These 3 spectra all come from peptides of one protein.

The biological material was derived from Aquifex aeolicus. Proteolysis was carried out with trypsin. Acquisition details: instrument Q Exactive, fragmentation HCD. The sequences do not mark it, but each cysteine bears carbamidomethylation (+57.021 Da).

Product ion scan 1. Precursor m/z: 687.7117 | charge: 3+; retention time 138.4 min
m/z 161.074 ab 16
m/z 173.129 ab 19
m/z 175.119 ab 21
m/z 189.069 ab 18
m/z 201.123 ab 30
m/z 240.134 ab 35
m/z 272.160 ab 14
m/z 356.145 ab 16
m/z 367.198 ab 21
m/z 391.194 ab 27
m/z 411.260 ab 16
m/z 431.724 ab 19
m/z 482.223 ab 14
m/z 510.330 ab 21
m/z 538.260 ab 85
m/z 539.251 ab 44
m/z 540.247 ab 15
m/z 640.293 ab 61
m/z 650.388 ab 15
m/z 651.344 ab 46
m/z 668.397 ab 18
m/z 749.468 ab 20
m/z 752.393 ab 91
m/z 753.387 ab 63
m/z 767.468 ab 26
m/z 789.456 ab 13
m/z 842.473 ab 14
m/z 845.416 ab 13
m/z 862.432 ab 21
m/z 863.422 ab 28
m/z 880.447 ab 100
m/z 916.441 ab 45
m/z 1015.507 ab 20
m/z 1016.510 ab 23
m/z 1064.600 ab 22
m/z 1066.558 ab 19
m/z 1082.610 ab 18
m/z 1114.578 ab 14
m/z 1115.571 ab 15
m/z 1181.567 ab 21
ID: EKPSLLVLDSVQTIFSER (firm)
Peak labels: 175.12 y1, 391.19 y3, 538.26 y4, 651.34 y5, 752.39 y6, 880.45 y7, 1066.56 y9, 1181.57 y10, 668.40 b6, 767.47 b7, 1082.61 b10, 862.43 y7-H2O, 863.42 y7-NH3, 431.72 y7-H2O++, 240.13 b2-H2O, 650.39 b6-H2O, 1064.60 b10-H2O, 173.13 int(SL-CO), 201.12 int(SL), 411.26 int(PSLL), 510.33 int(PSLLV)

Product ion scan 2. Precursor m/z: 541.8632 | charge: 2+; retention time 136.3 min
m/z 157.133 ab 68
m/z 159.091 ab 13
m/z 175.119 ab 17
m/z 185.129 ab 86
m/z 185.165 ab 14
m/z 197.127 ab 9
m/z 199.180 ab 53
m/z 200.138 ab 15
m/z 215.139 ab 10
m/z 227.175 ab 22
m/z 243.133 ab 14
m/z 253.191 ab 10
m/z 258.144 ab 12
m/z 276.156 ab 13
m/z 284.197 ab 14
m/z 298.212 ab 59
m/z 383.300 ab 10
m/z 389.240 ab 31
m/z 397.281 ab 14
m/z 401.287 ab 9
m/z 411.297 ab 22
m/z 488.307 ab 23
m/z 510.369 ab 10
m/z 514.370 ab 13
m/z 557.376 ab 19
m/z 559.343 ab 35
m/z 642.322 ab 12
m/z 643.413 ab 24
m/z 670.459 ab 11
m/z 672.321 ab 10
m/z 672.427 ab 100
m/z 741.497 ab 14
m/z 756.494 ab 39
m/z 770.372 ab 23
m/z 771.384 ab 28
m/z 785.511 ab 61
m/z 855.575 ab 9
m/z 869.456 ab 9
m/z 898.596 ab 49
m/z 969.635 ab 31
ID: LALILAVLEK (firm)
Peak labels: 276.16 y2, 389.24 y3, 488.31 y4, 559.34 y5, 672.43 y6, 785.51 y7, 898.60 y8, 969.64 y9, 185.13 b2, 298.21 b3, 411.30 b4, 258.14 y2-H2O, 157.13 a2, 383.30 a4, 199.18 int(LI-CO), 215.14 int(LE-CO), 227.18 int(LI), 243.13 int(LE), 284.20 int(LAV), 397.28 int(ILAV)
Probably co-isolated: EREINQVIEILLR, 3+, precursor 542.32. Ions: 175.12 y1, 401.29 y3, 514.37 y4, 642.32 b5, 643.41 y5, 756.49 y6

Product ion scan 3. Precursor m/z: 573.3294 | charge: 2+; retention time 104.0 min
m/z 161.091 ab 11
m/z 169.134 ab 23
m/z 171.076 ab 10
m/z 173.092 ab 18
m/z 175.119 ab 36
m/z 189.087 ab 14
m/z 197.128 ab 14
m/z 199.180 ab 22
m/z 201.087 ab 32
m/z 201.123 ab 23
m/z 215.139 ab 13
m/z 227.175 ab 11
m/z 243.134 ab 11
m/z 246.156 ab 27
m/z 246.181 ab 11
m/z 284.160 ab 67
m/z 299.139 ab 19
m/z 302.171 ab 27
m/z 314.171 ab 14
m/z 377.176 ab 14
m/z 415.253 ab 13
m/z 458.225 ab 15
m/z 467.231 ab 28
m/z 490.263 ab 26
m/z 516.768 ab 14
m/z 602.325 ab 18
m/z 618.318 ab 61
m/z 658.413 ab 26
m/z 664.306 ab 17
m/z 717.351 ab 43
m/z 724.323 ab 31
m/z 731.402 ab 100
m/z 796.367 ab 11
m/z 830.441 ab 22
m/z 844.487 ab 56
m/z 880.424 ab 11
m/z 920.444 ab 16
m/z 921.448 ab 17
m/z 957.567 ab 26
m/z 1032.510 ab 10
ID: STLLLQISDR (firm)
Peak labels: 175.12 y1, 377.18 y3, 490.26 y4, 618.32 y5, 731.40 y6, 844.49 y7, 957.57 y8, 189.09 b2, 302.17 b3, 415.25 b4, 171.08 b2-H2O, 284.16 b3-H2O, 161.09 a2, 197.13 int(TL-H2O), 199.18 int(LL-CO), 201.12 int(IS), 215.14 int(TL), 227.18 int(LL)

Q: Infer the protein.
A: DNA repair protein RadA (radA, O66827).

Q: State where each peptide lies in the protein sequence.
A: STLLLQISDR (98-107), EKPSLLVLDSVQTIFSER (158-175), LALILAVLEK (326-335).

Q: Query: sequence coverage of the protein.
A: The sequence coverage is 38 of 444 residues, equal to 9%.